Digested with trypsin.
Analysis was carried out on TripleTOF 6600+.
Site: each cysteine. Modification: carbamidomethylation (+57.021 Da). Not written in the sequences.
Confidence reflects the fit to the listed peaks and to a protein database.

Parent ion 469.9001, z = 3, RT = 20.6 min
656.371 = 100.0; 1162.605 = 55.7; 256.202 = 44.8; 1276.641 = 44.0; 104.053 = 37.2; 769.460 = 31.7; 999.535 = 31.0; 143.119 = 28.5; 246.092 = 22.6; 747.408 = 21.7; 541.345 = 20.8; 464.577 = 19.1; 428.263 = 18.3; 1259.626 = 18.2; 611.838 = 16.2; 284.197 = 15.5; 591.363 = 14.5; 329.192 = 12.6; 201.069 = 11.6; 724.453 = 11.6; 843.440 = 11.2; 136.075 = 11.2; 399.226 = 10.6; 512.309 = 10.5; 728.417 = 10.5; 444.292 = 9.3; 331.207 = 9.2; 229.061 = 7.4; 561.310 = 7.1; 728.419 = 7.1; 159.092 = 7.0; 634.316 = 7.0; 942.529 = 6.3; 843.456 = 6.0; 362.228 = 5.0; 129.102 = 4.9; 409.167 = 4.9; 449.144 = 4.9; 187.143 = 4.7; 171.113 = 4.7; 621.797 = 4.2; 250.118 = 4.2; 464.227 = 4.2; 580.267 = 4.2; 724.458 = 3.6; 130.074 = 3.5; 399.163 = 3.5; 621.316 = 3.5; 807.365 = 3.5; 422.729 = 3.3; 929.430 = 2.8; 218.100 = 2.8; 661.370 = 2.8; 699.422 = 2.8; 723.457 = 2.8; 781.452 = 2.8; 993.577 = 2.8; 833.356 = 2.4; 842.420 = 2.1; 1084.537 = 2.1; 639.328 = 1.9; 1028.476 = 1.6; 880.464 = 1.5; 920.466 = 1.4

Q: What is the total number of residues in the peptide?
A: 12 residues long.

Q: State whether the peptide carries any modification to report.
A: No, there is none to report.

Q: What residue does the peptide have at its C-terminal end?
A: Arginine [R].

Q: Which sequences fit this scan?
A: MNYGVDHFIVGR (high)

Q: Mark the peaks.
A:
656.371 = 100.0 [unassigned]; 1162.605 = 55.7 [y10]; 256.202 = 44.8 [unassigned]; 1276.641 = 44.0 [y11]; 104.053 = 37.2 [imm. M]; 769.460 = 31.7 [unassigned]; 999.535 = 31.0 [y9]; 143.119 = 28.5 [unassigned]; 246.092 = 22.6 [b2]; 747.408 = 21.7 [unassigned]; 541.345 = 20.8 [unassigned]; 464.577 = 19.1 [unassigned]; 428.263 = 18.3 [unassigned]; 1259.626 = 18.2 [y11-NH3]; 611.838 = 16.2 [unassigned]; 284.197 = 15.5 [unassigned]; 591.363 = 14.5 [y5]; 329.192 = 12.6 [unassigned]; 201.069 = 11.6 [unassigned]; 724.453 = 11.6 [unassigned]; 843.440 = 11.2 [y7]; 136.075 = 11.2 [imm. Y]; 399.226 = 10.6 [unassigned]; 512.309 = 10.5 [unassigned]; 728.417 = 10.5 [unassigned]; 444.292 = 9.3 [y4]; 331.207 = 9.2 [y3]; 229.061 = 7.4 [b2-NH3]; 561.310 = 7.1 [unassigned]; 728.419 = 7.1 [y6]; 159.092 = 7.0 [unassigned]; 634.316 = 7.0 [unassigned]; 942.529 = 6.3 [y8]; 843.456 = 6.0 [unassigned]; 362.228 = 5.0 [unassigned]; 129.102 = 4.9 [unassigned]; 409.167 = 4.9 [b7++]; 449.144 = 4.9 [b4-NH3]; 187.143 = 4.7 [unassigned]; 171.113 = 4.7 [unassigned]; 621.797 = 4.2 [unassigned]; 250.118 = 4.2 [unassigned]; 464.227 = 4.2 [precursor-NH3+++]; 580.267 = 4.2 [b10-NH3++]; 724.458 = 3.6 [unassigned]; 130.074 = 3.5 [unassigned]; 399.163 = 3.5 [unassigned]; 621.316 = 3.5 [unassigned]; 807.365 = 3.5 [unassigned]; 422.729 = 3.3 [unassigned]; 929.430 = 2.8 [unassigned]; 218.100 = 2.8 [a2]; 661.370 = 2.8 [unassigned]; 699.422 = 2.8 [unassigned]; 723.457 = 2.8 [unassigned]; 781.452 = 2.8 [unassigned]; 993.577 = 2.8 [unassigned]; 833.356 = 2.4 [unassigned]; 842.420 = 2.1 [unassigned]; 1084.537 = 2.1 [unassigned]; 639.328 = 1.9 [unassigned]; 1028.476 = 1.6 [unassigned]; 880.464 = 1.5 [unassigned]; 920.466 = 1.4 [unassigned]

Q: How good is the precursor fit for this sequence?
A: Theoretical m/z = 469.8994, thus error = +1.4 ppm.